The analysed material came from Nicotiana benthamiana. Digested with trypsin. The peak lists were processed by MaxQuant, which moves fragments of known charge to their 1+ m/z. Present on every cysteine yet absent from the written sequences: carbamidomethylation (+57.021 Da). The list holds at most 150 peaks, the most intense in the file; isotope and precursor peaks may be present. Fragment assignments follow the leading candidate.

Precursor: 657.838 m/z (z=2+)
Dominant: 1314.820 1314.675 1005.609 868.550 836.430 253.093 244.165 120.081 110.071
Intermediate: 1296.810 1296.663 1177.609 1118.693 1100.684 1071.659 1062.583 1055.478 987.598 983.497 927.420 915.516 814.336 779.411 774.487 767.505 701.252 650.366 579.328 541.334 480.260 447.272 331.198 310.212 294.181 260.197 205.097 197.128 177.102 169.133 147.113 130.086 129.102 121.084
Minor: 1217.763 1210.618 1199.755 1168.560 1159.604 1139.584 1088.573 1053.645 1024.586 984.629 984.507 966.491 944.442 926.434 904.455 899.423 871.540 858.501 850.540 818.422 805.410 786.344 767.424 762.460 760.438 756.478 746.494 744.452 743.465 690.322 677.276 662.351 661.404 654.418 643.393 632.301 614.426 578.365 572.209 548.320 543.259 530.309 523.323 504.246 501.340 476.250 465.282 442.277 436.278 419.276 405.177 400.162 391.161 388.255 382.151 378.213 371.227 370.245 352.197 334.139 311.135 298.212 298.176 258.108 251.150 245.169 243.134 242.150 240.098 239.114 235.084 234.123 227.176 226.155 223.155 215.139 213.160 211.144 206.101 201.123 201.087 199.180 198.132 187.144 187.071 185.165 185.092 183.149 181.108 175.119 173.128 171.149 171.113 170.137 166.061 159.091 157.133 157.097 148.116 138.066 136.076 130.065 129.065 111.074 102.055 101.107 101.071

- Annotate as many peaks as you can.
  immonium Q (101.071) | immonium K (101.107) | immonium E (102.055) | immonium H (110.071) | immonium H isotope (111.074) | immonium F (120.081) | immonium F isotope (121.084) | y(1)-H2O (129.102) | y(1)-NH3 (130.086) | y(1) (147.113) | y(1) isotope (148.116) | b(2)-H2O (235.084) | b(2) (253.093) | y(2) (260.197) | y(3)-H2O (370.245) | y(3)-NH3 (371.227) | b(3)-H2O (382.151) | y(3) (388.255) | b(3) (400.162) | y(4) (501.340) | b(5) (572.209) | y(5) (614.426) | b(6) (701.252) | y(6) (743.465) | a(7) (786.344) | b(7) (814.336) | a(8) (899.423) | y(8) (915.516) | b(8) (927.420) | b(9) (1055.478) | y(9) (1062.583) | y(10)-H2O (1159.604) | b(10) (1168.560) | y(10) (1177.609) | precursor (1314.675)

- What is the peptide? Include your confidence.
  HDFGDELLQLK (confidence 0.99)

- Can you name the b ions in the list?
  b2, b3, b5, b6, b7, b8, b9 and b10.

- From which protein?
  Guanylate-binding protein 5-like (LOC104248198, A0A1U7YF30, Nicotiana sylvestris), residues 1040 to 1050 (not unique: other genes encoding it, 1).